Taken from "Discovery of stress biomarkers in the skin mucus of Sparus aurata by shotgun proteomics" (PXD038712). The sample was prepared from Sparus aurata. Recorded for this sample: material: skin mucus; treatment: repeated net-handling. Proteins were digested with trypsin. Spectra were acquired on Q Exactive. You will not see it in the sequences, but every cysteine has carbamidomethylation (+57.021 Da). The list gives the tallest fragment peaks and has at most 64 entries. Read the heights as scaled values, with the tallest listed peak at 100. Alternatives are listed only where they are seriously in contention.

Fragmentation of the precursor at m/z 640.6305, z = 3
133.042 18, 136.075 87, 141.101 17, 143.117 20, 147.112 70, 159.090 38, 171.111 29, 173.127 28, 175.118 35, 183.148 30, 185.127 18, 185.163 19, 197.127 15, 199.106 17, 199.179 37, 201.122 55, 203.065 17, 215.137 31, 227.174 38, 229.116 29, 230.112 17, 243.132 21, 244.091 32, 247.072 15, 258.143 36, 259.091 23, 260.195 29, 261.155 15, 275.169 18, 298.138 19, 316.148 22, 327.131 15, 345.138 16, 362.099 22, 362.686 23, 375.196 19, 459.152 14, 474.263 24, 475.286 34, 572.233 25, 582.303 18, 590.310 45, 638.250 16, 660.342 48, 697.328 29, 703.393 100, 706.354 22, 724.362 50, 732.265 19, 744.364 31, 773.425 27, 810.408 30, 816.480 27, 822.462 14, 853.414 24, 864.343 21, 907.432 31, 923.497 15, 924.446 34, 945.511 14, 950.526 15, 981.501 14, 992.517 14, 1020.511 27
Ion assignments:
147.112	y1
275.169	y2
475.286	y4
590.310	y5
703.393	y6
816.480	y7
945.511	y8
247.072	b2
362.099	b3
459.152	b4
572.233	b5
732.265	b6
258.143	y2-NH3
298.138	int. LDS-H2O
316.148	int. LDS
133.042	Imm-C(cam)
Candidate sequences:
  MDDPLCENEILDSLQK (0.99)
Modified residues: only the fixed ones
Chemical formula: C79H130N20O31S2
Intensity explained: 28%
Bond coverage: 12 of 15
From protein: Glycine cleavage system P protein (GLDC, A0A671UIU6)
Location: 120-135
Order taken from the database: M1-D2, E7-N8, S13-L14